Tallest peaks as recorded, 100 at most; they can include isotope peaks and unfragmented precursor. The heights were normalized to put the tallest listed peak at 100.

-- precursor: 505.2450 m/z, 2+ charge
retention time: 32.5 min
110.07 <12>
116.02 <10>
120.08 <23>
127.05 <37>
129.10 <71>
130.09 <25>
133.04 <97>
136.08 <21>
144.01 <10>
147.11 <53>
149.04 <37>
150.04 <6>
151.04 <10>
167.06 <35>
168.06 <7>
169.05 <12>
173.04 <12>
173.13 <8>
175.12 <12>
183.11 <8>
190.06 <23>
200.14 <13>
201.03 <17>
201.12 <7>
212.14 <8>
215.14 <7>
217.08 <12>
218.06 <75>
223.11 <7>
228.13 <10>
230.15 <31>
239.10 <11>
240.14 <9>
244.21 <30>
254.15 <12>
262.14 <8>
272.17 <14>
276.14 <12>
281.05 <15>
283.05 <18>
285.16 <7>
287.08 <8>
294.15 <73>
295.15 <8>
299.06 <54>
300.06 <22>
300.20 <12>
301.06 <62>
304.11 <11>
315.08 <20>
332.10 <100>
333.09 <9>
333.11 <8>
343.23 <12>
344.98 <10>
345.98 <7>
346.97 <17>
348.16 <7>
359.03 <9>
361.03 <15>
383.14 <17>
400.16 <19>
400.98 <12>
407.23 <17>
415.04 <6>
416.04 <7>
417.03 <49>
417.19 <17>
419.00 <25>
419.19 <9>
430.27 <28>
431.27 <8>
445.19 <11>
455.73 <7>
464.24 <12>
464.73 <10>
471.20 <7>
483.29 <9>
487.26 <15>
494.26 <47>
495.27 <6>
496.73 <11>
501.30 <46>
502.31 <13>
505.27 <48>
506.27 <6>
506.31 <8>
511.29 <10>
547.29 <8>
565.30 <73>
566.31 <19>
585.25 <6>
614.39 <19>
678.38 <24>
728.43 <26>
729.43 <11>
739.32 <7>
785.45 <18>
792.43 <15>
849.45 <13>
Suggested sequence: C(+57.02)GNIASIM(+15.99)K
Certainty: secure
Competing matches: none found
Mods: carbamidomethylation on C1 and oxidation on M8 | Chemical formula: C40H72N12O14S2 | Theoretical neutral mass: 1008.4732 Da | Precursor mass error: +2.2 ppm | Cleavages seen: 8 of 8 | Neutral mass: 1008.475 Da | Stretches of unproven order: none
Interpreted peaks: 147.11 y1, 294.15 y2, 407.23 y3, 494.26 y4, 565.30 y5, 678.38 y6, 792.43 y7, 849.45 y8, 218.06 b2, 332.10 b3, 445.19 b4, 129.10 y1-H2O, 130.09 y1-NH3, 230.15 y2-CH4SO, 276.14 y2-H2O, 343.23 y3-CH4SO, 430.27 y4-CH4SO, 501.30 y5-CH4SO, 547.29 y5-H2O, 614.39 y6-CH4SO, 728.43 y7-CH4SO, 785.45 y8-CH4SO, 315.08 b3-NH3, 585.25 b6-H2O, 133.04 a1, 190.06 a2, 304.11 a3, 417.19 a4, 496.73 precursor-NH3^2, 285.16 int(GNI), 348.16 int(SIM(+15.99)), 419.19 int(ASIM(+15.99)), 295.15 y2+i, 333.11 b3+i, 431.27 y4-CH4SO+i, 495.27 y4+i, 502.31 y5-CH4SO+i, 566.31 y5+i, 729.43 y7-CH4SO+i

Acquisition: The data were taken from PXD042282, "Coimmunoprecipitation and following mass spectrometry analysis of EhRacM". The sample was sourced from Entamoeba histolytica HM-1:IMSS. Recorded for this sample: strain: HM-1:IMSS; material: trophozoites; genotype: HA-EhRacM overexpression; treatment: DSP crosslinking; medium: BIS medium; extract: anti-HA co-immunoprecipitation eluate. Proteolysis was carried out with trypsin. Instrument used: Orbitrap Fusion Lumos.